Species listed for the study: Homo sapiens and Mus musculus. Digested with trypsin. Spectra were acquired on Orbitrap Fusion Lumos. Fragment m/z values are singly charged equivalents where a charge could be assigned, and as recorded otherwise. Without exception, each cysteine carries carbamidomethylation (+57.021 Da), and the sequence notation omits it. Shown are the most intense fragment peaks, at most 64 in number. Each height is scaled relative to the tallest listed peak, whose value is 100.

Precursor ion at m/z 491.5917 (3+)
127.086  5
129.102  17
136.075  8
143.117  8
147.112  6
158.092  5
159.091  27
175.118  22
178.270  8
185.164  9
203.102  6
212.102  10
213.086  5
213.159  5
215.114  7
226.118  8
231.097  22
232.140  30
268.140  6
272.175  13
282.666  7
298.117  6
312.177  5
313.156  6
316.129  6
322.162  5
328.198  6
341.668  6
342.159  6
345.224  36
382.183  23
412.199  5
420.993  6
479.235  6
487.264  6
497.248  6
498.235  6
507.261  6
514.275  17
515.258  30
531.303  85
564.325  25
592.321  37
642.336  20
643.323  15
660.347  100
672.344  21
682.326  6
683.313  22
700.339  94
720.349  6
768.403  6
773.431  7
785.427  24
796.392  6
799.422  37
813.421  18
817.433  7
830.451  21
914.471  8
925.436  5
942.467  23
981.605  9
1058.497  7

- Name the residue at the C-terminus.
  Arginine (R)

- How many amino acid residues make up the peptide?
  Residues: 12.

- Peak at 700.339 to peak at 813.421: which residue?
  Between the peaks lies a gap of 113.082, matching leucine or isoleucine (L/I), for which the residue mass is 113.084.

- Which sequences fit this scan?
  QRTEQGLEWIGR (very strong)

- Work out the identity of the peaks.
  158.092 [y1-17], 159.091 [Imm-W], 175.118 [y1], 203.102 [int. TE-28], 213.086 [int. TE-18], 215.114 [y2-17], 231.097 [int. TE], 232.140 [y2], 268.140 [b2-17], 298.117 [int. EW-18], 313.156 [b5-18^2+], 316.129 [int. EW], 322.162 [b5^2+], 328.198 [y3-17], 341.668 [b6-18^2+], 342.159 [b6-17^2+], 345.224 [y3], 487.264 [a4], 497.248 [b4-18], 498.235 [b4-17], 514.275 [y4-17], 515.258 [b4], 531.303 [y4], 642.336 [y5-18], 660.347 [y5], 672.344 [a6], 682.326 [b6-18], 683.313 [b6-17], 700.339 [b6], 773.431 [y6], 785.427 [a7], 796.392 [b7-17], 813.421 [b7], 830.451 [y7], 914.471 [a8], 925.436 [b8-17], 942.467 [b8]

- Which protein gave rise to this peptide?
  Immunoglobulin heavy variable 14-2 (Ighv14-2, A0A075B5R7, Mus musculus), residues 58 to 69; number of other genes with the same peptide: 12.

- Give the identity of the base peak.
  Assignment for m/z 660.347: y5, i.e. the last 5 residues (EWIGR), charge 1+.

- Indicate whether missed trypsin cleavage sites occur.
  1, located after R2.

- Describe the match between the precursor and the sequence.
  Computed m/z 491.5917, giving +0.1 ppm error.